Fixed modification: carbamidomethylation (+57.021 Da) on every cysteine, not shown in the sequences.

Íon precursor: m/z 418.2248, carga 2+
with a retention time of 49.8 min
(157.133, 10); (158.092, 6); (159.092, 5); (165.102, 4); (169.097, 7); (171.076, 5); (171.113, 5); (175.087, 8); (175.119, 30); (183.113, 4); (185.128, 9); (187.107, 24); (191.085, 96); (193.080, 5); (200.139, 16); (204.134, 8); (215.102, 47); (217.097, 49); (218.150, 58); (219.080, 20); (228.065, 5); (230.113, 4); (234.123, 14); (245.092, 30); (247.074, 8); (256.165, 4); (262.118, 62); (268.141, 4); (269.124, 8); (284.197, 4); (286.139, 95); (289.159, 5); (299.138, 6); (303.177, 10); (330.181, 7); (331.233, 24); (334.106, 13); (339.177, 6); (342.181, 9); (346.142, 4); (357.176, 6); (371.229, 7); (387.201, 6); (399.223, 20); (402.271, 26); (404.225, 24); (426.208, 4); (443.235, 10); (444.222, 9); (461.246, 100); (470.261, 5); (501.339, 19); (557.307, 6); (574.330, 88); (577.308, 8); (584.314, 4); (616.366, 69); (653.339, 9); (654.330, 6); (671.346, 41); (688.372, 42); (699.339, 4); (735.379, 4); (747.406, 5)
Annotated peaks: y1 at 175.119, y2 at 303.177, y3 at 404.225, y4 at 461.246, y5 at 574.330, y6 at 688.372, b2 at 262.118, y1-NH3 at 158.092, y3-NH3 at 387.201, y4-H2O at 443.235, y4-NH3 at 444.222, y5-NH3 at 557.307, y6-NH3 at 671.346, b2-NH3 at 245.092, a2 at 234.123
Proposed sequence: FNLGTQR (almost certain)
Mods: none; Calculated monoisotopic mass: 834.4348 Da; Share of listed intensity explained: 38%; Source protein: cysteine-S-conjugate beta-lyase (SPO3220, Q5LNI4); Residues: 366-372; Organism: Ruegeria pomeroyi; Order not shown by the fragments: none
Likely interfering peptide: SMDVAIAK [z=2] - y2 at 218.150, b2 at 219.080, y3 at 331.233, b3 at 334.106, y4 at 402.271, y5 at 501.339, y6 at 616.366, y7 at 747.406

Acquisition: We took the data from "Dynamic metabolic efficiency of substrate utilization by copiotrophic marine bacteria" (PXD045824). The study covers Alteromonas macleodii and Ruegeria pomeroyi DSS-3. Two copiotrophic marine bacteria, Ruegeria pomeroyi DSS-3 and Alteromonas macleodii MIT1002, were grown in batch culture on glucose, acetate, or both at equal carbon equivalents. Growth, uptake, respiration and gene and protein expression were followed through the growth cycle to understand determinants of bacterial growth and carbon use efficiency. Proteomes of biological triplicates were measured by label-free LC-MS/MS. Proteolysis was carried out with trypsin. The instrument used was Orbitrap Fusion.